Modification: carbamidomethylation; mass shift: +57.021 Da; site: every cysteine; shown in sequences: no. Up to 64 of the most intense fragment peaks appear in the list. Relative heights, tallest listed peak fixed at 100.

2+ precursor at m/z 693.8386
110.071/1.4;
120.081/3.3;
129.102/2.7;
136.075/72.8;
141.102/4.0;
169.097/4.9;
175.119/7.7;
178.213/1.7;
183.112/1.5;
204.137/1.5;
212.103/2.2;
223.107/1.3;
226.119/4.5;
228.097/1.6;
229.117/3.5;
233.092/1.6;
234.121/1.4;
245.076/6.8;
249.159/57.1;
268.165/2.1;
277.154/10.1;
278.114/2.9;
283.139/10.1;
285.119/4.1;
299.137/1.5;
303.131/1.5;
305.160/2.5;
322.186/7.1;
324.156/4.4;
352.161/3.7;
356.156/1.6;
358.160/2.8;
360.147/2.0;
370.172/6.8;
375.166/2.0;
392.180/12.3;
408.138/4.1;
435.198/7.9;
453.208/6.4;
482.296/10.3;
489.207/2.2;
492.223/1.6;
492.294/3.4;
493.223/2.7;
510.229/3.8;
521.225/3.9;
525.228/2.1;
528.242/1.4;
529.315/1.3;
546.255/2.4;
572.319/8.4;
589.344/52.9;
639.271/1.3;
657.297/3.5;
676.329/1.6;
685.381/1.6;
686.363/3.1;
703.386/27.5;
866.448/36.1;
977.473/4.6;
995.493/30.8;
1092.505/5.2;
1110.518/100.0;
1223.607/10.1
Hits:
1) YLDEYNPGIFR	99%
PTMs: none; Chemical formula: C65H91N15O19; Theoretical neutral mass: 1385.6616 Da; Mass error: +0.8 ppm; Matched intensity: 81%; Backbone bonds with an ion: 9 of 10; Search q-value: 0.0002; Stretches of unproven order: G8-I9
Peak annotations: y1 175.119, y2 322.186, y4 492.294, y5 589.344, y6 703.386, y7 866.448, y8 995.493, y9 1110.518, y10 1223.607, b2 277.154, b3 392.180, b4 521.225, y2-NH3 305.160, y5-NH3 572.319, y6-NH3 686.363, y8-H2O 977.473, y9-H2O 1092.505, a2 249.159, int. NP 212.103, int. LD 229.117, int. DE 245.076, int. PGI 268.165, int. YN 278.114, int. LDE 358.160, int. YNP 375.166, int. DEY 408.138, imm F 120.081, imm Y 136.075

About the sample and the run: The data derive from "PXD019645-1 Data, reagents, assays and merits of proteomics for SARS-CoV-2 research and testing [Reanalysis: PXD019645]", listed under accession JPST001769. Protease used: trypsin. MS used: Orbitrap Fusion Lumos.